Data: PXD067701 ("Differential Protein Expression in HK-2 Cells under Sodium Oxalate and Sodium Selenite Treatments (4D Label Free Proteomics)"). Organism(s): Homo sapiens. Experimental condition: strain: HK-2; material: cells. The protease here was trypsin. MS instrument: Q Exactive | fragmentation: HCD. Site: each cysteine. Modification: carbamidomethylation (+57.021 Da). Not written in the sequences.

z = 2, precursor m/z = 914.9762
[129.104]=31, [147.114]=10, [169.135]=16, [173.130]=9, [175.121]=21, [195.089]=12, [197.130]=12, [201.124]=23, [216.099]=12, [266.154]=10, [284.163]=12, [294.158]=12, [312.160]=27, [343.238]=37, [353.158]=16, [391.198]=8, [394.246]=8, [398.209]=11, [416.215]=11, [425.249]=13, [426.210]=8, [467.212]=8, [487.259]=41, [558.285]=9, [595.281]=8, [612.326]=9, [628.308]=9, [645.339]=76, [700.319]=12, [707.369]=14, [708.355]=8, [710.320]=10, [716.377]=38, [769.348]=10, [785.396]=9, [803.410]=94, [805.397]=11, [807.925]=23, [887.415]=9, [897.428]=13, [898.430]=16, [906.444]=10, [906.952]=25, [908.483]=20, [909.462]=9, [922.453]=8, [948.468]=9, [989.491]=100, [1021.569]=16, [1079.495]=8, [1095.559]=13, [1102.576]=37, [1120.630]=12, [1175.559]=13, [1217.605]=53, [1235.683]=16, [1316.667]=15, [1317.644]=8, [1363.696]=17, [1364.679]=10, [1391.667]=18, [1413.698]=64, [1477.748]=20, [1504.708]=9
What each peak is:
175.121,y1
645.339,y6
716.377,y7
803.410,y8
989.491,y9
1102.576,y10
1217.605,y11
1316.667,y12
707.369,y13(2+)
201.124,b2
416.215,b4
628.308,y6-NH3
785.396,y8-H2O
284.163,b3-H2O
398.209,b4-H2O
1095.559,b10-H2O
173.130,a2
169.135,internal-PV-CO
197.130,internal-PV
216.099,internal-TN
312.160,internal-PVD
Possible identities:
  VTTNPVDLWSAPSSQAR - very strong, 99%
Mods: none | Precursor mass error: +14.4 ppm | Bond coverage: 10 of 16 | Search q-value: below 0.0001 | Protein's organism: Homo sapiens | Observed mass: 1827.938 Da | Stretches of unproven order: V1-T2, T3-N4, P12-A16